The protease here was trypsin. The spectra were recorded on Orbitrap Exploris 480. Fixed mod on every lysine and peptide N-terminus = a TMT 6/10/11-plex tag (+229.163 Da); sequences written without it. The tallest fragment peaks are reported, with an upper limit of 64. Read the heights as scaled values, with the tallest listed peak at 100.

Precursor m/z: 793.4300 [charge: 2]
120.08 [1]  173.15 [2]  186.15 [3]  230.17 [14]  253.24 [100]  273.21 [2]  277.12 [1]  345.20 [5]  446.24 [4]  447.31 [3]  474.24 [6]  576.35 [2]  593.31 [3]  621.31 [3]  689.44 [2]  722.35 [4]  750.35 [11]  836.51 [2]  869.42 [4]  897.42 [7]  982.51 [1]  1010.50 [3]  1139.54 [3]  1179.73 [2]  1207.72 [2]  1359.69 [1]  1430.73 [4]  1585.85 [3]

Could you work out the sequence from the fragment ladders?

Precursor record: m/z 793.4300 | charge 2+ | neutral mass 1584.845 Da.

From a start of water plus a proton (19.018), the y ions read from the C-terminal end:
y2 447.31: +428.29 = maybe A + K(+229.16); order not shown
y3 576.35: +129.04 = E
y4 689.44: +113.09 = L/I
y5 836.51: +147.07 = F
From: last y ion; to: whole peptide (MH+); difference: 749.34 = a gap, left open

For the b series, read from the N-terminus and start from a proton (1.007):
b1 345.20: +344.19 = D with the terminal +229.16
b2 474.24: +129.04 = E
b3 621.31: +147.07 = F
b4 750.35: +129.04 = E
b5 897.42: +147.07 = F
b6 1010.50: +113.08 = L/I
b7 1139.54: +129.04 = E
From the last b ion to the whole peptide (MH+ - H2O): 428.30 = maybe A + K(+229.16); order not shown

What the steps support is DEFEFLE<gap 428.29>; they leave the rest open. L is written for L/I.

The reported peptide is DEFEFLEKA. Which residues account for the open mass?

K(tmt)A weighs 428.295, for the gap of 428.29.
Peptide mass: 1584.844 Da (calculated).

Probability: 99%
Peak identities: 120.08 immonium F, 230.17 whole tag, 345.20 b1+, 446.24 a2+, 447.31 y2+, 474.24 b2+, 576.35 y3+, 593.31 a3+, 621.31 b3+, 689.44 y4+, 722.35 a4+, 750.35 b4+, 836.51 y5+, 869.42 a5+, 897.42 b5+, 982.51 a6+, 1010.50 b6+, 1139.54 b7+, 1585.85 prec+